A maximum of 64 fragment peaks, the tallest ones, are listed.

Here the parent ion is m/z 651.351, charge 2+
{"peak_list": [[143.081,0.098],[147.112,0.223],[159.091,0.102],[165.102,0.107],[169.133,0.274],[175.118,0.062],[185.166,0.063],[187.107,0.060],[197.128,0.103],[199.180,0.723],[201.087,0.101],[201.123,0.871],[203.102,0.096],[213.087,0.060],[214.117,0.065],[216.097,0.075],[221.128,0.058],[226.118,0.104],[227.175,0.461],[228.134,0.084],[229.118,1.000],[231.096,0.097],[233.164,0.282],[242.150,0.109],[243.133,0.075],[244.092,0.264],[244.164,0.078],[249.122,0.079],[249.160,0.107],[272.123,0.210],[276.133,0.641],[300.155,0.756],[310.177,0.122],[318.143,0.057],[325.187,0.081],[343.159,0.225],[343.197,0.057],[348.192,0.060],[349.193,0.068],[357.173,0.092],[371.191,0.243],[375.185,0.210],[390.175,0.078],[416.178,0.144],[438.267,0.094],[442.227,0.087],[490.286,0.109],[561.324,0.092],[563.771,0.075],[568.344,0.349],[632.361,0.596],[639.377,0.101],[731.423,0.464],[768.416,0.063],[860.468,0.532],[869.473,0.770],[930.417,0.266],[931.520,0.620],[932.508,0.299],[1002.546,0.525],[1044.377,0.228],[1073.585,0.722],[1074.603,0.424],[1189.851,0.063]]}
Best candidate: VEAAAEVAATEIK (99%)
Modified residues: none | Elemental formula: C56H96N14O21 | Bond coverage: 9 of 12 | Protein match: Heterogeneous nuclear ribonucleoprotein M (HNRNPM, P52272) | Position in protein: 5-17 | Protein's organism: Homo sapiens | Measured neutral mass: 1300.687 Da | Peptide ends: one end was not made by the enzyme | Residues the ladder does not order: V1-E2, T10-I12
Identified fragments:
b2+: 229.118
a2+: 201.123
b3+: 300.155
y11+: 1073.585
y9+: 931.520
y6+: 632.361
y8+: 860.468
y10+: 1002.546
y7+: 731.423
b4+: 371.191
internal-EAAA: 343.159
y1+: 147.112
internal-EAA: 272.123
internal-VAA: 242.150
y4+: 490.286
internal-EA: 201.087
internal-AA: 143.081
internal-TE: 231.096
internal-TE-CO: 203.102
y5+: 561.324
b5+: 442.227
internal-EI: 243.133
internal-AAA: 214.117
internal-TE-H2O: 213.087
a4+: 343.197

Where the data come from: The specimen is from Homo sapiens. The sample: strain: LS174T; material: colon epithelial cell line. The digestion used trypsin. The spectra were recorded on Q Exactive. Multiply charged fragments may be listed at their singly charged m/z, since the data were charge-deconvoluted.